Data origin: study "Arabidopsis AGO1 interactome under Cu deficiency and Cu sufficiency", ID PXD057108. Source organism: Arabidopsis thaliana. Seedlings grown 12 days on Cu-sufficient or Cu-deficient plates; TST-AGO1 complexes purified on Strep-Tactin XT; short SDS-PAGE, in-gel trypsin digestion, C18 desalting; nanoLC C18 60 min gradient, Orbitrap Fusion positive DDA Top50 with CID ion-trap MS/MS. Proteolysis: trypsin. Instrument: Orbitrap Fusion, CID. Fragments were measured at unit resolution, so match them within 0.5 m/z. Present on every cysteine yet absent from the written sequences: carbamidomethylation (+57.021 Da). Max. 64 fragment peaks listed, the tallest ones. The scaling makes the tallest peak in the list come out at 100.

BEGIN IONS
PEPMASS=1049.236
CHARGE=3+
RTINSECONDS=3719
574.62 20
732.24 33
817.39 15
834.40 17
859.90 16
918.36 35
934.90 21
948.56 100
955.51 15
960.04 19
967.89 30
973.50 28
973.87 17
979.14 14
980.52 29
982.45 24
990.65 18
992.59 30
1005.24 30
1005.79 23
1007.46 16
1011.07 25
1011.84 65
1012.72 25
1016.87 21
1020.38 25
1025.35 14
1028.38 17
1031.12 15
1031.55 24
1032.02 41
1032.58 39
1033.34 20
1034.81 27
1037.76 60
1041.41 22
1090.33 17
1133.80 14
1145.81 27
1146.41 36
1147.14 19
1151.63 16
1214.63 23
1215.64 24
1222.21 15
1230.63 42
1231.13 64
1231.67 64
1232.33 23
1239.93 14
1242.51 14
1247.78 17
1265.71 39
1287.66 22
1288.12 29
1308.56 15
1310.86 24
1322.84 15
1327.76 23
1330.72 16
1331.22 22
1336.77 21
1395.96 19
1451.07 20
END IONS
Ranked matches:
  DIQESIGIINTKPKPLAIYAFTNDENLK [fairly high, 90%]
Modifications: none; Formula: C142H229N35O45; Theoretical neutral mass: 3144.6707 Da; Matched intensity: 18%; Bond coverage: 10 of 27; Residues the ladder does not order: I2-E4, G7-I8, I9-N10, T11-A17, Y19-A20, F21-T22, N23-K28
Labelled peaks: 732.24 y6, 980.52 y8, 1011.07 y27+++, 1032.02 y18++, 1145.81 y20++, 1214.63 y10, 1231.13 y22++, 1287.66 y23++, 1327.76 y11, 1331.22 y24++